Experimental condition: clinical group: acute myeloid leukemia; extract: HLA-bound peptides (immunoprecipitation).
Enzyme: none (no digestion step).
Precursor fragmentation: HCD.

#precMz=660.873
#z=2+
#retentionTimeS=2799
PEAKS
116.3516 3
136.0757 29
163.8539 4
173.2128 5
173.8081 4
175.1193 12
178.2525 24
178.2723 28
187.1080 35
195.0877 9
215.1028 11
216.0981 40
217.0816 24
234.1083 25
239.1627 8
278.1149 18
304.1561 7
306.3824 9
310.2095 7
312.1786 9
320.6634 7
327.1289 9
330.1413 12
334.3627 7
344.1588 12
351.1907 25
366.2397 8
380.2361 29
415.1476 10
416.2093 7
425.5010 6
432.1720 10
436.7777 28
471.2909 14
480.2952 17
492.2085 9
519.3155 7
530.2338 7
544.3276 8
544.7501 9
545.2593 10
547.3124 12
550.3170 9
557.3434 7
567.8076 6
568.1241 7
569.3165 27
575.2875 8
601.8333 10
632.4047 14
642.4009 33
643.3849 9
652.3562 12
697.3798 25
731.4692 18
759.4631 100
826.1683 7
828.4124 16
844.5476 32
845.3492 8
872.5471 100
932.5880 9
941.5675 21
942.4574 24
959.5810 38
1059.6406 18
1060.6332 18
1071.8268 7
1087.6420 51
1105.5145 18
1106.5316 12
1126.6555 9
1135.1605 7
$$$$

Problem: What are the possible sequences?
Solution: GHRPVLVLSQNT (99%)

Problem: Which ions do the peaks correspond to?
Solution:
234.1083  y2
1126.6555  y10
195.0877  b2
351.1907  b3
547.3124  b5
759.4631  b7
380.2361  b7^2
872.5471  b8
436.7777  b8^2
959.5810  b9
480.2952  b9^2
1087.6420  b10
544.3276  b10^2
216.0981  y2-H2O
217.0816  y2-NH3
344.1588  y3-H2O
432.1720  y4-NH3
545.2593  y5-NH3
941.5675  b9-H2O
471.2909  b9-H2O^2
519.3155  a5
731.4692  a7
1059.6406  a10
652.3562  parent-NH3^2
330.1413  int. SQN

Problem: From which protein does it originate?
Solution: T-complex protein 1 subunit gamma (CCT3, P49368), residues 3 to 14.

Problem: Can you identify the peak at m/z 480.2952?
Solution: It is b9^2 at m/z 480.2952: the first 9 residues (GHRPVLVLS), charge 2+.

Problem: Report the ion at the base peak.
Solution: At m/z 872.5471 the ion is b8, which denotes the first 8 residues (GHRPVLVL), charge 1+.